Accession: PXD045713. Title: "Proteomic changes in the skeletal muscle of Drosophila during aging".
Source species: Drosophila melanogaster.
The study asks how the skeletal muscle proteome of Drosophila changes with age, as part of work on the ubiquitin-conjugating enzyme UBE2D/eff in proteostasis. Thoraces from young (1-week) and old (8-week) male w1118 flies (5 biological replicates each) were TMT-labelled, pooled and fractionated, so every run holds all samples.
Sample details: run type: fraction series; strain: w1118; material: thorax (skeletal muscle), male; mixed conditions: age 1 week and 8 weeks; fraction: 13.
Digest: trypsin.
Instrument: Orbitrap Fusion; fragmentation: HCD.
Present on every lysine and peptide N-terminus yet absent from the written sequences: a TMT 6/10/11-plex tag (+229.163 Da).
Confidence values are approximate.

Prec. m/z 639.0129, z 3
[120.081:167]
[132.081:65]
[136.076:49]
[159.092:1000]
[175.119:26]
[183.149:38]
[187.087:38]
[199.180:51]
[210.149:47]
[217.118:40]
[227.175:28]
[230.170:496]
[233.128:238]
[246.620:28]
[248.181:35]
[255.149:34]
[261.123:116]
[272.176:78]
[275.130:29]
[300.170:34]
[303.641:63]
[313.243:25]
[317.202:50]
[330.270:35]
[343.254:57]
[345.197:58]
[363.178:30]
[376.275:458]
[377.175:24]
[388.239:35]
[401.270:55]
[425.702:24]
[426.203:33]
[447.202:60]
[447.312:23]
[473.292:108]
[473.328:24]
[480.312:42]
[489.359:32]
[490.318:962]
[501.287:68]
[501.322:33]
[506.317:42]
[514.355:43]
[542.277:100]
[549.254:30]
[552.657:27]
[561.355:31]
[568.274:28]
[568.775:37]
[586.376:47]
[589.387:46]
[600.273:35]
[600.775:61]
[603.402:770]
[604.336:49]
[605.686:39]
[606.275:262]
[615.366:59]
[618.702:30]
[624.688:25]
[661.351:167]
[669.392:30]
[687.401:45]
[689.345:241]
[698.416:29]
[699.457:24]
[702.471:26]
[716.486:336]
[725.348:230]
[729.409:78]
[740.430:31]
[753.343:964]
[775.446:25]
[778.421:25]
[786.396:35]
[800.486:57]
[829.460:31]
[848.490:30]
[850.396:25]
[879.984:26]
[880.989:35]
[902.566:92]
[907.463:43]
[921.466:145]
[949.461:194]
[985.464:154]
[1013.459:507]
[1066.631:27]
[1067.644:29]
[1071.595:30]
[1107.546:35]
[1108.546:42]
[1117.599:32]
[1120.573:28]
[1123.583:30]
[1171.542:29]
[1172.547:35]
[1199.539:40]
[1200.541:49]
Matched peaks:
- y1+, 376.28
- y2+, 490.32
- y3+, 603.40
- y4+, 716.49
- y5+, 902.57
- b1+, 345.20
- b3+, 549.25
- b4+, 606.28
- b5+, 753.34
- b6+, 850.40
- b7+, 1013.46
- b8+, 1199.54
- y2-NH3+, 473.29
- y3-NH3+, 586.38
- y4-NH3+, 699.46
- b4-CH4SO+, 542.28
- b5-CH4SO+, 689.35
- b6-CH4SO+, 786.40
- b7-CH4SO+, 949.46
- a1+, 317.20
- a5+, 725.35
- a7+, 985.46
- a8+, 1171.54
- internal LL-CO, 199.18
- internal LL, 227.18
- internal PY-CO, 233.13
- internal PY, 261.12
- internal WL-CO, 272.18
- internal WL, 300.17
- internal PYW, 447.20
- imm. F, 120.08
- imm. Y, 136.08
- imm. W, 159.09
- tag ion, 230.17
- a8+ 13C, 1172.55
- b8+ 13C, 1200.54
Peptide call: DM[+15.9949]GGFPYWLLNK - 0.99
Modifications: oxidation on M2
Calculated mass: 1914.0115 Da
Backbone bonds with an ion: 10 of 11
Source protein: Beta-galactosidase (Ect3, Q9VGE7)
Location: 123-134
Protein's organism: Drosophila melanogaster
Order not shown by the fragments: M2-G3